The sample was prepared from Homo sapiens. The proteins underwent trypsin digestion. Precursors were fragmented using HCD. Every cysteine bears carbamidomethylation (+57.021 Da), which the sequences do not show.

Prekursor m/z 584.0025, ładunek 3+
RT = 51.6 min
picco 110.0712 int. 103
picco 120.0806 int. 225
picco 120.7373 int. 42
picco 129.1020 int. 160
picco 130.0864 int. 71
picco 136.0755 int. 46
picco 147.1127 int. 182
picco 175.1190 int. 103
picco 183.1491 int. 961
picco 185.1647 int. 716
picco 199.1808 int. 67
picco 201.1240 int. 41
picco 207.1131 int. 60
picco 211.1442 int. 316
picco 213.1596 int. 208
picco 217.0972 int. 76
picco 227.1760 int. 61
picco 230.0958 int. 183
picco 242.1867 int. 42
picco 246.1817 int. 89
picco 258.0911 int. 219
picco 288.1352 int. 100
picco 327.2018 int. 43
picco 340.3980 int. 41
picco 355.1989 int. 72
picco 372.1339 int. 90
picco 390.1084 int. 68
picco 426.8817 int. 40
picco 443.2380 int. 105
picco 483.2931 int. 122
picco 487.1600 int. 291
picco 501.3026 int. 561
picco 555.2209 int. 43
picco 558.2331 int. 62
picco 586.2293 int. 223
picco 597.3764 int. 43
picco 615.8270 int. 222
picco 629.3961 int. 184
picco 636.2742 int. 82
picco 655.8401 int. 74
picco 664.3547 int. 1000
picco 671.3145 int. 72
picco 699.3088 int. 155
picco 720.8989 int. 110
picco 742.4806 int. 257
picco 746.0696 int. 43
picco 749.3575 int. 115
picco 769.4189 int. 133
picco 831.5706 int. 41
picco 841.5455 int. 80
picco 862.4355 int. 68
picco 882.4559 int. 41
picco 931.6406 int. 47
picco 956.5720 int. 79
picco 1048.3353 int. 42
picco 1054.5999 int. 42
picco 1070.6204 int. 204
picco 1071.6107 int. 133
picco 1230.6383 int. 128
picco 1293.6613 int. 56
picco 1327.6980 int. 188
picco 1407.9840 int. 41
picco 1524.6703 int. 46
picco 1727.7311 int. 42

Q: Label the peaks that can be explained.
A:
m/z 147.1127: y1 +K
m/z 246.1817: y2 +V
m/z 501.3026: y5 +PGT
m/z 629.3961: y6 +K
m/z 742.4806: y7 +I
m/z 841.5455: y8 +V
m/z 956.5720: y9 +D
m/z 1070.6204: y10 +N
m/z 1230.6383: y11 +C
m/z 615.8270: y11++
m/z 1327.6980: y12 +P
m/z 664.3547: y12++
m/z 720.8989: y13++ +L
m/z 769.4189: y14++ +P
m/z 213.1596: b2 +VI
m/z 129.1020: y1-H2O
m/z 130.0864: y1-NH3
m/z 483.2931: y5-H2O
m/z 655.8401: y12-NH3++
m/z 185.1647: a2
m/z 183.1491: int(IP-CO)
m/z 201.1240: int(TV)
m/z 211.1442: int(IP)
m/z 230.0958: int(PC-CO)
m/z 242.1867: int(IK)
m/z 258.0911: int(PC)
m/z 355.1989: int(PGTV)
m/z 372.1339: int(PCN)
m/z 390.1084: int(CND)
m/z 487.1600: int(PCND)
m/z 586.2293: int(PCNDV)
m/z 699.3088: int(PCNDVI)

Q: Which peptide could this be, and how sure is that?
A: VIPLPCNDVIKPGTVK (confidence 99%)

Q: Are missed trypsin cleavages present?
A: No site was missed.

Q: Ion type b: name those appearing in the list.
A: b2.

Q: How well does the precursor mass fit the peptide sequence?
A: Compared with the calculated m/z (584.0026), the error amounts to -0.1 ppm.